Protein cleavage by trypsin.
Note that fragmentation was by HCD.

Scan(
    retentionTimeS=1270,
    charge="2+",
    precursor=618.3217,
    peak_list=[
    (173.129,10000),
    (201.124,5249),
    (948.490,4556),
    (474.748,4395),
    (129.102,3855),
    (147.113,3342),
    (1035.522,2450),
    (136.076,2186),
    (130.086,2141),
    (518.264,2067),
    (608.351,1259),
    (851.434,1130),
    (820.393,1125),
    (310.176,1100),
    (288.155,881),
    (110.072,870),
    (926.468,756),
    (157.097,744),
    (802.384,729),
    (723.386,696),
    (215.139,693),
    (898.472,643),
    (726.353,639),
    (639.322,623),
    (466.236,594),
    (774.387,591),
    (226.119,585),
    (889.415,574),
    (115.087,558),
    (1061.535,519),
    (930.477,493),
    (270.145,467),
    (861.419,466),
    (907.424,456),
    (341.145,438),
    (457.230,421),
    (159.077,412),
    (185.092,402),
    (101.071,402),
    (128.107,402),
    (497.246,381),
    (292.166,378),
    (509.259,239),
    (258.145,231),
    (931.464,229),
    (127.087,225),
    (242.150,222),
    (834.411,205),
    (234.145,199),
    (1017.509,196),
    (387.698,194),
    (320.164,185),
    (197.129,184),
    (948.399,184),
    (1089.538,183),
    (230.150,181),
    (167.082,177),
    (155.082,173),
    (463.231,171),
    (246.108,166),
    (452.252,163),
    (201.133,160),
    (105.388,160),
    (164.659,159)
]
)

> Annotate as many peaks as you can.
173.13 is a2 | 201.12 is b2 | 948.49 is y8 | 474.75 is y8 2+ | 129.10 is y1-H2O | 147.11 is y1 | 1035.52 is y9 | 136.08 is immonium Y | 130.09 is y1-NH3 | 518.26 is y9 2+ | 608.35 is y5 | 851.43 is y7 | 310.18 is y2 | 288.16 is b3 | 926.47 is b9 | 157.10 is int(SP-CO) | 898.47 is a9 | 639.32 is int(PQDRAA) | 466.24 is y8-NH3 2+ | 226.12 is int(PQ) | 1061.54 is a10 | 930.48 is y8-H2O | 270.15 is b3-H2O | 341.15 is int(PQD) | 185.09 is int(SP) | 101.07 is immonium Q | 497.25 is int(PQDR) | 292.17 is y2-H2O | 509.26 is y9-H2O 2+ | 931.46 is y8-NH3 | 834.41 is y7-NH3 | 1017.51 is y9-H2O | 1089.54 is b10 | 167.08 is int(SP-H2O) | 452.25 is y4

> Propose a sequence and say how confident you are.
#1 SLSPQDRAAYK	near certain